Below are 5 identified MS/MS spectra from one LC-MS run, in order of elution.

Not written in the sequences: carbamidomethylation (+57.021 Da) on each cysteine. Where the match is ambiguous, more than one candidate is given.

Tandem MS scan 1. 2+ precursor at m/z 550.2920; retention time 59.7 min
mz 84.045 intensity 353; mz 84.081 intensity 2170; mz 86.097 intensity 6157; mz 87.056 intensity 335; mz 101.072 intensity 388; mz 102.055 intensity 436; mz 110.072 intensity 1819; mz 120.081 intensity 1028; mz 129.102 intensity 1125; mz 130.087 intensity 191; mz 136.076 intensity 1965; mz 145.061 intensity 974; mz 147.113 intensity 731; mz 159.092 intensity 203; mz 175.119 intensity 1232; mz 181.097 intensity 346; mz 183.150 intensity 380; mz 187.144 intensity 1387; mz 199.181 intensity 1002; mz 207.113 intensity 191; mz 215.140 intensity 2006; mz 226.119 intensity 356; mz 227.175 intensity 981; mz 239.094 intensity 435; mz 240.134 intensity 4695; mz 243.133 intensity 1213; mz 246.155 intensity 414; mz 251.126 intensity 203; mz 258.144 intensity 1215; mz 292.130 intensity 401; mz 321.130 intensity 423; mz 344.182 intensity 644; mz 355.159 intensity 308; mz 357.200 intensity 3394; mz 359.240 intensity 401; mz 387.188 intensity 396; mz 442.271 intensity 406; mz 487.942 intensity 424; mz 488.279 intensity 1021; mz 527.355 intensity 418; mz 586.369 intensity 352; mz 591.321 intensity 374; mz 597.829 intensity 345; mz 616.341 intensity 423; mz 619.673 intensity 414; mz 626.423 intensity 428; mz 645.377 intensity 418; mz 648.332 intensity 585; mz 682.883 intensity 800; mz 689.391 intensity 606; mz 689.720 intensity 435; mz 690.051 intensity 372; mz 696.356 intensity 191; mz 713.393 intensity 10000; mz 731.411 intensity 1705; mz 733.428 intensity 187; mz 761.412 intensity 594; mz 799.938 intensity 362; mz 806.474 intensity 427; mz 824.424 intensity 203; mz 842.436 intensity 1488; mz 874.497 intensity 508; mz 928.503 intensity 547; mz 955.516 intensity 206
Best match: (+43.01)-TLEPQELAR
Certainty: very high
Calculated monoisotopic mass: 1098.5669 Da; Organism: Homo sapiens; Residues the ladder does not order: none
Peak identities:
mz 84.045 intensity 353 "immonium E-18"; mz 84.081 intensity 2170 "unknown"; mz 86.097 intensity 6157 "immonium L/I"; mz 87.056 intensity 335 "unknown"; mz 101.072 intensity 388 "immonium Q"; mz 102.055 intensity 436 "immonium E"; mz 110.072 intensity 1819 "unknown"; mz 120.081 intensity 1028 "unknown"; mz 129.102 intensity 1125 "unknown"; mz 130.087 intensity 191 "unknown"; mz 136.076 intensity 1965 "unknown"; mz 145.061 intensity 974 "b1"; mz 147.113 intensity 731 "unknown"; mz 159.092 intensity 203 "unknown"; mz 175.119 intensity 1232 "y1"; mz 181.097 intensity 346 "unknown"; mz 183.150 intensity 380 "unknown"; mz 187.144 intensity 1387 "unknown"; mz 199.181 intensity 1002 "unknown"; mz 207.113 intensity 191 "unknown"; mz 215.140 intensity 2006 "int LE-28"; mz 226.119 intensity 356 "int PQ"; mz 227.175 intensity 981 "unknown"; mz 239.094 intensity 435 "unknown"; mz 240.134 intensity 4695 "b2-18"; mz 243.133 intensity 1213 "int LE"; mz 246.155 intensity 414 "y2"; mz 251.126 intensity 203 "unknown"; mz 258.144 intensity 1215 "b2"; mz 292.130 intensity 401 "unknown"; mz 321.130 intensity 423 "unknown"; mz 344.182 intensity 644 "unknown"; mz 355.159 intensity 308 "int EPQ"; mz 357.200 intensity 3394 "y6^2"; mz 359.240 intensity 401 "y3"; mz 387.188 intensity 396 "b3"; mz 442.271 intensity 406 "unknown"; mz 487.942 intensity 424 "unknown"; mz 488.279 intensity 1021 "y4"; mz 527.355 intensity 418 "unknown"; mz 586.369 intensity 352 "unknown"; mz 591.321 intensity 374 "unknown"; mz 597.829 intensity 345 "unknown"; mz 616.341 intensity 423 "y5"; mz 619.673 intensity 414 "unknown"; mz 626.423 intensity 428 "unknown"; mz 645.377 intensity 418 "unknown"; mz 648.332 intensity 585 "unknown"; mz 682.883 intensity 800 "unknown"; mz 689.391 intensity 606 "unknown"; mz 689.720 intensity 435 "unknown"; mz 690.051 intensity 372 "unknown"; mz 696.356 intensity 191 "unknown"; mz 713.393 intensity 10000 "y6"; mz 731.411 intensity 1705 "unknown"; mz 733.428 intensity 187 "unknown"; mz 761.412 intensity 594 "unknown"; mz 799.938 intensity 362 "unknown"; mz 806.474 intensity 427 "unknown"; mz 824.424 intensity 203 "y7-18"; mz 842.436 intensity 1488 "y7"; mz 874.497 intensity 508 "unknown"; mz 928.503 intensity 547 "unknown"; mz 955.516 intensity 206 "y8"

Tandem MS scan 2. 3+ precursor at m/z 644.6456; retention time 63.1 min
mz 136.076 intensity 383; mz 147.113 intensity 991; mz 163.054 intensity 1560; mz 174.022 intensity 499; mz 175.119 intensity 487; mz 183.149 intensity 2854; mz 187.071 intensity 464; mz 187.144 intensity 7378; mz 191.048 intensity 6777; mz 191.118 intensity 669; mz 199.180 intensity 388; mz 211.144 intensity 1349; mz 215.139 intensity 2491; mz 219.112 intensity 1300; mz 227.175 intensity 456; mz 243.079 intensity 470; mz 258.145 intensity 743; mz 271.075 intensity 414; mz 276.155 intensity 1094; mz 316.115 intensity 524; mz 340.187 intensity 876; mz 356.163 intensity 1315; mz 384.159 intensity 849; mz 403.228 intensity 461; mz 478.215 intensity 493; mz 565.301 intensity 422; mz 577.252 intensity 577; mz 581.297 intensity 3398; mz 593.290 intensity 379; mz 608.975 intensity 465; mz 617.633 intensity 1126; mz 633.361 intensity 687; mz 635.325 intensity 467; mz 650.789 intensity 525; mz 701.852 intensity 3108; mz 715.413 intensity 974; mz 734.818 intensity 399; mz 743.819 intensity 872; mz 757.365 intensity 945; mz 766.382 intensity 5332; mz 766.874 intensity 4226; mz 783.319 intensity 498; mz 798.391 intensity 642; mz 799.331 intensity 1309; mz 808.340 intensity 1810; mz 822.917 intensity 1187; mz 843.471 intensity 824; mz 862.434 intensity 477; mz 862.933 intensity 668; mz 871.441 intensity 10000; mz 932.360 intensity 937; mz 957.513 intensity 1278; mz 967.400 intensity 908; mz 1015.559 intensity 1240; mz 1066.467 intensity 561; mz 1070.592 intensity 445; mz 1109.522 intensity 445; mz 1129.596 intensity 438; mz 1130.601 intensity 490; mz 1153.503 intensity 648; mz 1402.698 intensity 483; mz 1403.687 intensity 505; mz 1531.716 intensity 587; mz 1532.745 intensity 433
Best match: (+43.01)-M(+15.99)PIEGSENPERPFLEK
Certainty: very high
Calculated monoisotopic mass: 1930.9095 Da; Organism: Homo sapiens; Residues the ladder does not order: I3-E4, G5-E7, P9-R11, P12-L14
Peak identities:
mz 136.076 intensity 383 "unknown"; mz 147.113 intensity 991 "y1"; mz 163.054 intensity 1560 "a1"; mz 174.022 intensity 499 "unknown"; mz 175.119 intensity 487 "unknown"; mz 183.149 intensity 2854 "int PI-28"; mz 187.071 intensity 464 "int EG"; mz 187.144 intensity 7378 "unknown"; mz 191.048 intensity 6777 "b1"; mz 191.118 intensity 669 "unknown"; mz 199.180 intensity 388 "unknown"; mz 211.144 intensity 1349 "int PI"; mz 215.139 intensity 2491 "unknown"; mz 219.112 intensity 1300 "unknown"; mz 227.175 intensity 456 "unknown"; mz 243.079 intensity 470 "unknown"; mz 258.145 intensity 743 "y2-18"; mz 271.075 intensity 414 "unknown"; mz 276.155 intensity 1094 "y2"; mz 316.115 intensity 524 "unknown"; mz 340.187 intensity 876 "int PIE"; mz 356.163 intensity 1315 "unknown"; mz 384.159 intensity 849 "unknown"; mz 403.228 intensity 461 "unknown"; mz 478.215 intensity 493 "unknown"; mz 565.301 intensity 422 "y9^2"; mz 577.252 intensity 577 "unknown"; mz 581.297 intensity 3398 "y15^3"; mz 593.290 intensity 379 "unknown"; mz 608.975 intensity 465 "unknown"; mz 617.633 intensity 1126 "unknown"; mz 633.361 intensity 687 "y5"; mz 635.325 intensity 467 "unknown"; mz 650.789 intensity 525 "unknown"; mz 701.852 intensity 3108 "y12^2"; mz 715.413 intensity 974 "unknown"; mz 734.818 intensity 399 "unknown"; mz 743.819 intensity 872 "unknown"; mz 757.365 intensity 945 "y13-18^2"; mz 766.382 intensity 5332 "unknown"; mz 766.874 intensity 4226 "unknown"; mz 783.319 intensity 498 "unknown"; mz 798.391 intensity 642 "unknown"; mz 799.331 intensity 1309 "unknown"; mz 808.340 intensity 1810 "unknown"; mz 822.917 intensity 1187 "y14^2"; mz 843.471 intensity 824 "unknown"; mz 862.434 intensity 477 "y15-18^2"; mz 862.933 intensity 668 "y15-17^2"; mz 871.441 intensity 10000 "y15^2"; mz 932.360 intensity 937 "unknown"; mz 957.513 intensity 1278 "unknown"; mz 967.400 intensity 908 "unknown"; mz 1015.559 intensity 1240 "y8"; mz 1066.467 intensity 561 "unknown"; mz 1070.592 intensity 445 "unknown"; mz 1109.522 intensity 445 "unknown"; mz 1129.596 intensity 438 "y9"; mz 1130.601 intensity 490 "y9 M+1"; mz 1153.503 intensity 648 "unknown"; mz 1402.698 intensity 483 "y12"; mz 1403.687 intensity 505 "unknown"; mz 1531.716 intensity 587 "unknown"; mz 1532.745 intensity 433 "unknown"

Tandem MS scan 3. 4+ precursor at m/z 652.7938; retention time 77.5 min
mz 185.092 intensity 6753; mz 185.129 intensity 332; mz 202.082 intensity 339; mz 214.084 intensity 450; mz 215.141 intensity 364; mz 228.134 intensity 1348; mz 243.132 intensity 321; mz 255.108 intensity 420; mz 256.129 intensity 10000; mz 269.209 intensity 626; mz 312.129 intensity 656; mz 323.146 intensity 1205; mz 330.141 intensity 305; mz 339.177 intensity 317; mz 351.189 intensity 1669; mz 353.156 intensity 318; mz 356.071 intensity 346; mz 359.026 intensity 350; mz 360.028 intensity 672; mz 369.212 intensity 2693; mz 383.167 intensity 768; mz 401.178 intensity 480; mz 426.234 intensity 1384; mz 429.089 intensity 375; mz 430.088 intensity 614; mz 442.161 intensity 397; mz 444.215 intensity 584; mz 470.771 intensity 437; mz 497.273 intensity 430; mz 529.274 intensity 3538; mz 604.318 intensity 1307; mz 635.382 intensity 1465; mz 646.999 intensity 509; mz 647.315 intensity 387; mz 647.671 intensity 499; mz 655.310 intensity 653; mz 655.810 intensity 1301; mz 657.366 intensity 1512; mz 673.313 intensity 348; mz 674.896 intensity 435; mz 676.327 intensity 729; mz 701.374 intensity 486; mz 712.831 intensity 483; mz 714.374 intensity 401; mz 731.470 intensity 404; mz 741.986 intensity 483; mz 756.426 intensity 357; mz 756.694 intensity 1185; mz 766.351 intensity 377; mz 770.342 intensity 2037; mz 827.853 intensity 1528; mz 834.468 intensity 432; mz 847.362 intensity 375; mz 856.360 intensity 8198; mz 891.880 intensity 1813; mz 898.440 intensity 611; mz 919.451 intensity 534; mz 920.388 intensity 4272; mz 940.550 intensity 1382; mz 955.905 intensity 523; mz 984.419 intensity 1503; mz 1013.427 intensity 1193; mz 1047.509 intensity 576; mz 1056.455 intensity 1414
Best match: (+42.01)-AAALGASGGAGAGDDDFDQFDKPGAER
Certainty: very high
Calculated monoisotopic mass: 2607.1474 Da; Organism: Homo sapiens; Residues the ladder does not order: A1-A2, S7-G8, F17-D18, F20-D21, P23-R27
Peak identities:
mz 185.092 intensity 6753 "b2"; mz 185.129 intensity 332 "int AL"; mz 202.082 intensity 339 "int SGG"; mz 214.084 intensity 450 "unknown"; mz 215.141 intensity 364 "unknown"; mz 228.134 intensity 1348 "a3"; mz 243.132 intensity 321 "unknown"; mz 255.108 intensity 420 "unknown"; mz 256.129 intensity 10000 "b3"; mz 269.209 intensity 626 "unknown"; mz 312.129 intensity 656 "unknown"; mz 323.146 intensity 1205 "unknown"; mz 330.141 intensity 305 "unknown"; mz 339.177 intensity 317 "unknown"; mz 351.189 intensity 1669 "unknown"; mz 353.156 intensity 318 "unknown"; mz 356.071 intensity 346 "unknown"; mz 359.026 intensity 350 "unknown"; mz 360.028 intensity 672 "unknown"; mz 369.212 intensity 2693 "b4"; mz 383.167 intensity 768 "unknown"; mz 401.178 intensity 480 "unknown"; mz 426.234 intensity 1384 "b5"; mz 429.089 intensity 375 "unknown"; mz 430.088 intensity 614 "unknown"; mz 442.161 intensity 397 "unknown"; mz 444.215 intensity 584 "unknown"; mz 470.771 intensity 437 "unknown"; mz 497.273 intensity 430 "b6"; mz 529.274 intensity 3538 "y5"; mz 604.318 intensity 1307 "unknown"; mz 635.382 intensity 1465 "unknown"; mz 646.999 intensity 509 "unknown"; mz 647.315 intensity 387 "unknown"; mz 647.671 intensity 499 "unknown"; mz 655.310 intensity 653 "y11^2"; mz 655.810 intensity 1301 "unknown"; mz 657.366 intensity 1512 "y6"; mz 673.313 intensity 348 "unknown"; mz 674.896 intensity 435 "unknown"; mz 676.327 intensity 729 "unknown"; mz 701.374 intensity 486 "unknown"; mz 712.831 intensity 483 "y12^2"; mz 714.374 intensity 401 "unknown"; mz 731.470 intensity 404 "unknown"; mz 741.986 intensity 483 "unknown"; mz 756.426 intensity 357 "unknown"; mz 756.694 intensity 1185 "unknown"; mz 766.351 intensity 377 "unknown"; mz 770.342 intensity 2037 "y13^2"; mz 827.853 intensity 1528 "y14^2"; mz 834.468 intensity 432 "unknown"; mz 847.362 intensity 375 "y15-18^2"; mz 856.360 intensity 8198 "y15^2"; mz 891.880 intensity 1813 "y16^2"; mz 898.440 intensity 611 "unknown"; mz 919.451 intensity 534 "y8"; mz 920.388 intensity 4272 "y17^2"; mz 940.550 intensity 1382 "unknown"; mz 955.905 intensity 523 "y18^2"; mz 984.419 intensity 1503 "y19^2"; mz 1013.427 intensity 1193 "unknown"; mz 1047.509 intensity 576 "y9"; mz 1056.455 intensity 1414 "y21^2"

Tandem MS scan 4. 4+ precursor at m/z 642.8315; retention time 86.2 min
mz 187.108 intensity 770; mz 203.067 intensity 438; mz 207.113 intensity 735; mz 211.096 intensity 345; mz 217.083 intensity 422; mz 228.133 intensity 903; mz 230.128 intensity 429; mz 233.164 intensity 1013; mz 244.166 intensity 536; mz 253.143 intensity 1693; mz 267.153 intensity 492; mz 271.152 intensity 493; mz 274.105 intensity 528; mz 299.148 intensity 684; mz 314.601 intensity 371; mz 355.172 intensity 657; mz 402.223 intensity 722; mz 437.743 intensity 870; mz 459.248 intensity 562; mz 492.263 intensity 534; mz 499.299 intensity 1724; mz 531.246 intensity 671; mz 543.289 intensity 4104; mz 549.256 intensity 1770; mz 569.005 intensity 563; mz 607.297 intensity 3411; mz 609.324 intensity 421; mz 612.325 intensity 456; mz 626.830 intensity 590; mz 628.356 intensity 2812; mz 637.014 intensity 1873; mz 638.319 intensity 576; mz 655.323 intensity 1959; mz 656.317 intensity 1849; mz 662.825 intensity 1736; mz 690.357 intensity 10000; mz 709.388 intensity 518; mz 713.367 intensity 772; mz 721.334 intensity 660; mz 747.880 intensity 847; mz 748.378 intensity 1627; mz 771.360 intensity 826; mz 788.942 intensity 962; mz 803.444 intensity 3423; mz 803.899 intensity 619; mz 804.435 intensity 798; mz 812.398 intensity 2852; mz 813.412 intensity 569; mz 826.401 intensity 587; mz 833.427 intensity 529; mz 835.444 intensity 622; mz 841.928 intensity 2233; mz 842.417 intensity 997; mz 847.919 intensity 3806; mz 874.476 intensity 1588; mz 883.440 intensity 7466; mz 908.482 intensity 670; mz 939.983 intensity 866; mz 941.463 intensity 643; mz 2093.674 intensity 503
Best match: (+43.01)-RTELFIAAEGIHTGQFVYCGKK
Certainty: high
Calculated monoisotopic mass: 2567.2955 Da; Organism: Homo sapiens; Residues the ladder does not order: R1-L4, G10-I11, H12-V17, C19-K22
Peak identities:
mz 187.108 intensity 770 "unknown"; mz 203.067 intensity 438 "unknown"; mz 207.113 intensity 735 "unknown"; mz 211.096 intensity 345 "unknown"; mz 217.083 intensity 422 "unknown"; mz 228.133 intensity 903 "unknown"; mz 230.128 intensity 429 "unknown"; mz 233.164 intensity 1013 "unknown"; mz 244.166 intensity 536 "unknown"; mz 253.143 intensity 1693 "unknown"; mz 267.153 intensity 492 "unknown"; mz 271.152 intensity 493 "unknown"; mz 274.105 intensity 528 "unknown"; mz 299.148 intensity 684 "unknown"; mz 314.601 intensity 371 "unknown"; mz 355.172 intensity 657 "unknown"; mz 402.223 intensity 722 "b6^2"; mz 437.743 intensity 870 "b7^2"; mz 459.248 intensity 562 "unknown"; mz 492.263 intensity 534 "y4"; mz 499.299 intensity 1724 "unknown"; mz 531.246 intensity 671 "unknown"; mz 543.289 intensity 4104 "b4"; mz 549.256 intensity 1770 "unknown"; mz 569.005 intensity 563 "unknown"; mz 607.297 intensity 3411 "unknown"; mz 609.324 intensity 421 "unknown"; mz 612.325 intensity 456 "unknown"; mz 626.830 intensity 590 "unknown"; mz 628.356 intensity 2812 "unknown"; mz 637.014 intensity 1873 "unknown"; mz 638.319 intensity 576 "unknown"; mz 655.323 intensity 1959 "y5"; mz 656.317 intensity 1849 "unknown"; mz 662.825 intensity 1736 "y11^2"; mz 690.357 intensity 10000 "b5"; mz 709.388 intensity 518 "unknown"; mz 713.367 intensity 772 "unknown"; mz 721.334 intensity 660 "unknown"; mz 747.880 intensity 847 "y13^2"; mz 748.378 intensity 1627 "unknown"; mz 771.360 intensity 826 "unknown"; mz 788.942 intensity 962 "unknown"; mz 803.444 intensity 3423 "b6"; mz 803.899 intensity 619 "unknown"; mz 804.435 intensity 798 "unknown"; mz 812.398 intensity 2852 "y14^2"; mz 813.412 intensity 569 "unknown"; mz 826.401 intensity 587 "unknown"; mz 833.427 intensity 529 "unknown"; mz 835.444 intensity 622 "unknown"; mz 841.928 intensity 2233 "unknown"; mz 842.417 intensity 997 "unknown"; mz 847.919 intensity 3806 "y15^2"; mz 874.476 intensity 1588 "b7"; mz 883.440 intensity 7466 "y16^2"; mz 908.482 intensity 670 "unknown"; mz 939.983 intensity 866 "y17^2"; mz 941.463 intensity 643 "unknown"; mz 2093.674 intensity 503 "unknown"

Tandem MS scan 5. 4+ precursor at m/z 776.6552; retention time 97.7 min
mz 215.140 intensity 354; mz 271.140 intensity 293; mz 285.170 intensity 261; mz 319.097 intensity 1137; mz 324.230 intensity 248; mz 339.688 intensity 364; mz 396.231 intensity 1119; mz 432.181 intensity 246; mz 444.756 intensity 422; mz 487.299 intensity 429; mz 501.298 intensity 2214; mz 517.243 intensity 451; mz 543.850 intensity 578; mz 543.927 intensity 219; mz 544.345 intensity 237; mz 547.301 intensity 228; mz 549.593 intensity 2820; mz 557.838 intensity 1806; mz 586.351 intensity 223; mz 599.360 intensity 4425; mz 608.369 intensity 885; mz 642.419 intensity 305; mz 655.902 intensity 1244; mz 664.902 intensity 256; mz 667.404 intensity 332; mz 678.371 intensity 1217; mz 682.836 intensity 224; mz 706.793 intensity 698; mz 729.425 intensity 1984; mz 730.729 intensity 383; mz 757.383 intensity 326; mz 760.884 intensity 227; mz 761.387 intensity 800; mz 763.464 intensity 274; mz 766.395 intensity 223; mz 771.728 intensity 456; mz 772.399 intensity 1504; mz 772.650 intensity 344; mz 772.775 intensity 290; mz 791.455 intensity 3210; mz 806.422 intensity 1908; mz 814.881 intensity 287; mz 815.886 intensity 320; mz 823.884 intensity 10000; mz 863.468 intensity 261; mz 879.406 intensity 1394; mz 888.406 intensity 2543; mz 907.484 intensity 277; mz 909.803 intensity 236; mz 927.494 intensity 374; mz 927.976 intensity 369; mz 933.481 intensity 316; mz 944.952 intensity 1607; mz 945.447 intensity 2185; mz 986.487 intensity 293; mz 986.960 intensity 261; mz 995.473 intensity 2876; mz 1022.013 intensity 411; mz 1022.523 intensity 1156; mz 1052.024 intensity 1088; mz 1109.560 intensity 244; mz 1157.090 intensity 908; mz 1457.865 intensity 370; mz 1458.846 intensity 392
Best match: (+43.01)-LRVEHLPLLTIEPPSDSSVDLSDRSER
Certainty: high
Calculated monoisotopic mass: 3102.5946 Da; Organism: Homo sapiens; Residues the ladder does not order: L1-H5, P14-D16, S17-D23, R24-R27
Peak identities:
mz 215.140 intensity 354 "int LT"; mz 271.140 intensity 293 "unknown"; mz 285.170 intensity 261 "unknown"; mz 319.097 intensity 1137 "unknown"; mz 324.230 intensity 248 "int LPL"; mz 339.688 intensity 364 "b5^2"; mz 396.231 intensity 1119 "b6^2"; mz 432.181 intensity 246 "unknown"; mz 444.756 intensity 422 "b7^2"; mz 487.299 intensity 429 "unknown"; mz 501.298 intensity 2214 "b8^2"; mz 517.243 intensity 451 "y14^3"; mz 543.850 intensity 578 "unknown"; mz 543.927 intensity 219 "unknown"; mz 544.345 intensity 237 "unknown"; mz 547.301 intensity 228 "y4"; mz 549.593 intensity 2820 "y15^3"; mz 557.838 intensity 1806 "b9^2"; mz 586.351 intensity 223 "unknown"; mz 599.360 intensity 4425 "b10-18^2"; mz 608.369 intensity 885 "b10^2"; mz 642.419 intensity 305 "unknown"; mz 655.902 intensity 1244 "b11-18^2"; mz 664.902 intensity 256 "b11^2"; mz 667.404 intensity 332 "int PLLTIE"; mz 678.371 intensity 1217 "b5"; mz 682.836 intensity 224 "unknown"; mz 706.793 intensity 698 "unknown"; mz 729.425 intensity 1984 "b12^2"; mz 730.729 intensity 383 "unknown"; mz 757.383 intensity 326 "unknown"; mz 760.884 intensity 227 "unknown"; mz 761.387 intensity 800 "unknown"; mz 763.464 intensity 274 "a6"; mz 766.395 intensity 223 "unknown"; mz 771.728 intensity 456 "y21^3"; mz 772.399 intensity 1504 "precursor-17^4"; mz 772.650 intensity 344 "precursor-17^4 M+1"; mz 772.775 intensity 290 "unknown"; mz 791.455 intensity 3210 "b6"; mz 806.422 intensity 1908 "unknown"; mz 814.881 intensity 287 "y15-18^2"; mz 815.886 intensity 320 "unknown"; mz 823.884 intensity 10000 "y15^2"; mz 863.468 intensity 261 "unknown"; mz 879.406 intensity 1394 "y16-18^2"; mz 888.406 intensity 2543 "y16^2"; mz 907.484 intensity 277 "unknown"; mz 909.803 intensity 236 "unknown"; mz 927.494 intensity 374 "b16^2"; mz 927.976 intensity 369 "unknown"; mz 933.481 intensity 316 "unknown"; mz 944.952 intensity 1607 "y17^2"; mz 945.447 intensity 2185 "y17^2 M+1"; mz 986.487 intensity 293 "unknown"; mz 986.960 intensity 261 "y18-17^2"; mz 995.473 intensity 2876 "y18^2"; mz 1022.013 intensity 411 "unknown"; mz 1022.523 intensity 1156 "unknown"; mz 1052.024 intensity 1088 "y19^2"; mz 1109.560 intensity 244 "unknown"; mz 1157.090 intensity 908 "y21^2"; mz 1457.865 intensity 370 "b12"; mz 1458.846 intensity 392 "unknown"

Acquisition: Species of origin: Homo sapiens. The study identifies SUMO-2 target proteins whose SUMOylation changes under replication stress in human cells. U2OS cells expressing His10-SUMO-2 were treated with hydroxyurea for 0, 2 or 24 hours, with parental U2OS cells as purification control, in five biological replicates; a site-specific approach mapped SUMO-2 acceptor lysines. Sample details: strain: U2OS; extract: His10-SUMO-2 conjugate purification (denaturing). Enzymatic digestion was performed using trypsin. Dissociation method: HCD.